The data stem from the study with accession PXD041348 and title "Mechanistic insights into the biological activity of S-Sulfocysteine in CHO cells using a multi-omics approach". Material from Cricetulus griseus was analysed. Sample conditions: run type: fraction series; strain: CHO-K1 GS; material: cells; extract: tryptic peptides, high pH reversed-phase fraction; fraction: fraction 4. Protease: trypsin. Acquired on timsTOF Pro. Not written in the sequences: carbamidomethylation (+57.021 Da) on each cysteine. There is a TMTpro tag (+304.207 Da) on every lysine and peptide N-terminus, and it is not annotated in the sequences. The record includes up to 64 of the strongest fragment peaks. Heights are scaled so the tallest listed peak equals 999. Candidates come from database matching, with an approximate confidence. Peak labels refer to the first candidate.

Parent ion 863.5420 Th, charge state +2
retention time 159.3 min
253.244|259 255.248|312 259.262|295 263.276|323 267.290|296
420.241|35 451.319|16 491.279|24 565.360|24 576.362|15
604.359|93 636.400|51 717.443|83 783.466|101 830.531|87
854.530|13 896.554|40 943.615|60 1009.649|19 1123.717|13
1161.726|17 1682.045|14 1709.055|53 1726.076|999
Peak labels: y1 (451.319); y2 (565.360); y3 (636.400); y4 (783.466); y5 (896.554); y6 (1009.649); b1 (420.241); b2 (491.279); b3 (604.359); b4 (717.443); b5 (830.531); b6 (943.615); b8 (1161.726); a3 (576.362); prec-H2O²⁺ (854.530); prec (1726.076)
Candidates:
1. DAIILIFANK - 0.95
Elemental formula: C69[13C]14H138N14[15N]4O20 | Precursor mass error: +0.5 ppm | Share of listed intensity explained: 52% | Bonds covered: 9 of 9 | Residues whose order the peaks leave open: none